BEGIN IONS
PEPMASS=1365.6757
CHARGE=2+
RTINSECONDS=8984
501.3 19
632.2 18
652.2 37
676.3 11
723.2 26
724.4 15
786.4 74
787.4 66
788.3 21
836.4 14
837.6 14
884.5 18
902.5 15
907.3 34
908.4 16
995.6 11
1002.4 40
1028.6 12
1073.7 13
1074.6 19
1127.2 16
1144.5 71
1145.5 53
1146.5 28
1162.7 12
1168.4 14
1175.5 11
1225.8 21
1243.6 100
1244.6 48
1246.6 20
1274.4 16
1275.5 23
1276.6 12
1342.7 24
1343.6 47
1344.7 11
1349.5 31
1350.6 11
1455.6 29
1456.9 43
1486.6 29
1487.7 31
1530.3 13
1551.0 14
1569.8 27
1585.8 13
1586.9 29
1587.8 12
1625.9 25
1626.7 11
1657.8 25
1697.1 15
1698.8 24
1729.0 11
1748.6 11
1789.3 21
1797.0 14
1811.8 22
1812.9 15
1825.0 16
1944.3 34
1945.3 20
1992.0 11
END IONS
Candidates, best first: {"NMITGAAQMDGAILVVAATDGPMPQTR at M+1": "90%"}
Mods: none; Molecular formula: C114H193N33O38S3; Matched intensity: 35%; Order taken from the database: N1-I13, T19-D20, G21-P22, P24-R27
Peaks accounted for: 501.3 (y4), 632.2 (y5), 786.4 (y7), 1002.4 (y9), 1144.5 (y11), 1145.5 (y11 iso1), 1243.6 (y12), 1244.6 (y12 iso1), 1246.6 (a13), 1274.4 (b13), 1342.7 (y13), 1486.6 (b15), 1487.7 (b15 iso1), 1585.8 (b16)

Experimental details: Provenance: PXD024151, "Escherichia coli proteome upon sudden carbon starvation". Origin (species): Escherichia coli. Conditions of this sample: material: cells. Protease used: trypsin. The instrument was LTQ Orbitrap Elite, and the fragmentation method was CID. Fragment tolerance: 0.5 m/z.